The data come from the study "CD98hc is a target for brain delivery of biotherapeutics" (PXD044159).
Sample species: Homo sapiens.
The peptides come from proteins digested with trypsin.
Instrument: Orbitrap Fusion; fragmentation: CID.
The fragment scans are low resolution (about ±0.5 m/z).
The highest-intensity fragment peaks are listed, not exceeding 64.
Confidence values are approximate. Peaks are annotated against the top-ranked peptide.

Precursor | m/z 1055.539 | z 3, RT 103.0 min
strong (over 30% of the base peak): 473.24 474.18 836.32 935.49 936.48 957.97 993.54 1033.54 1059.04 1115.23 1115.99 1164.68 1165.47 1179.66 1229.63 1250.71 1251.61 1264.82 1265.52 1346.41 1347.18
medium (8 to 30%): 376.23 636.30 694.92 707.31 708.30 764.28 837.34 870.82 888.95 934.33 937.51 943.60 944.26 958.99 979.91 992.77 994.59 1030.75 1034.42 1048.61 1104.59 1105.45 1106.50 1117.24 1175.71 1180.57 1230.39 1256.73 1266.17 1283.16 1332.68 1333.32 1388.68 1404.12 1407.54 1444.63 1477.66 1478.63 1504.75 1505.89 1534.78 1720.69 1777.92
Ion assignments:
376.23,y1 +K(tmt)
636.30,y3 +YP
707.31,y4 +A
836.32,y5 +E
935.49,y6 +V
1048.61,y7 +I
1179.66,y8 +M
1250.71,y9 +A
1444.63,y11 +GH
1404.12,y26++
764.28,b5
934.33,b7 +GL
1033.54,b8 +V
1104.59,b9 +A
1175.71,b10 +A
1477.66,b13 +C(cam)AA
1534.78,b14 +G
1720.69,b16 +GQ(deam)
1777.92,b17 +G
957.97,b18++ +H
993.54,b19++ +A
1059.04,b20++ +M
1165.47,b22++ +IV
1229.63,b23++ +E
1264.82,b24++ +A
1388.68,b12-H2O
473.24,y2 or b3
1346.41,b25++ or y24++
708.30,y4 iso1
837.34,y5 iso1
936.48,y6 iso1
1034.42,b8 iso1
1180.57,y8 iso1
1478.63,b13 iso1
Shortlist: {"(tmt)-EGGQYGLVAAC(cam)AAGGQ(deam)GHAMIVEAYPK(tmt)": "85%"}
PTMs: a TMT 6/10/11-plex tag on the N-terminus, carbamidomethylation on C11, deamidation on Q16 and a TMT 6/10/11-plex tag on K27
Intensity explained: 60%
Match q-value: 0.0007
Species: Homo sapiens